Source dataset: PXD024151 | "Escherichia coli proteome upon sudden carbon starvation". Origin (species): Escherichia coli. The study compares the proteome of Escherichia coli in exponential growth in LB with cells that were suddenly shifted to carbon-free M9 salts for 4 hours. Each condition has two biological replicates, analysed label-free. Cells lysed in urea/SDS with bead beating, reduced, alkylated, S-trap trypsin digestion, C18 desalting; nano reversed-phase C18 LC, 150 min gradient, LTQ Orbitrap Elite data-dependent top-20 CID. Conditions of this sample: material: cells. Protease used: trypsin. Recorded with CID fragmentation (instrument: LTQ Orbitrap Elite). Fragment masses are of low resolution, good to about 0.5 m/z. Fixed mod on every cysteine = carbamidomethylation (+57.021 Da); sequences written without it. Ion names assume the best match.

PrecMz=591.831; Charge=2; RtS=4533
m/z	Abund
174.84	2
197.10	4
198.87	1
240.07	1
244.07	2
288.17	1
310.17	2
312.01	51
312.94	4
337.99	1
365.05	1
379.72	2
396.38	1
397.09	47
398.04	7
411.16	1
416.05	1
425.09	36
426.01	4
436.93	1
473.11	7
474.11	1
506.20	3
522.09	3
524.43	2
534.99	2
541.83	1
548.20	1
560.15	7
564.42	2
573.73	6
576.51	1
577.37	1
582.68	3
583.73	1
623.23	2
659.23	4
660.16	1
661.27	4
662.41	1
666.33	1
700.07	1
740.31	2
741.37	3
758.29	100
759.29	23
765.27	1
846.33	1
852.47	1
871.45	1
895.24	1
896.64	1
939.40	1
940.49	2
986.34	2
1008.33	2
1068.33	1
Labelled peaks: y4 at 473.11, y5 at 560.15, y6 at 661.27, y7 at 758.29, y9 at 986.34, b2 at 197.10, b3 at 312.01, b4 at 425.09, b10 at 1008.33, y7-18 at 740.31, y7-17 at 741.37, a4 at 397.09, precursor-18^2+ at 582.68, b4 isotope at 426.01, y4 isotope at 474.11, y6 isotope at 662.41, y7 isotope at 759.29
Putative peptide: (+26)-LGDLPTSGQIR (90%)
Calculated mass: 1181.6404 Da
Matched intensity: 80%
Bond coverage: 7 of 10
Species: Escherichia coli
Precursor neutral mass: 1181.647 Da
Order not shown by the fragments: L1-G2, G8-I10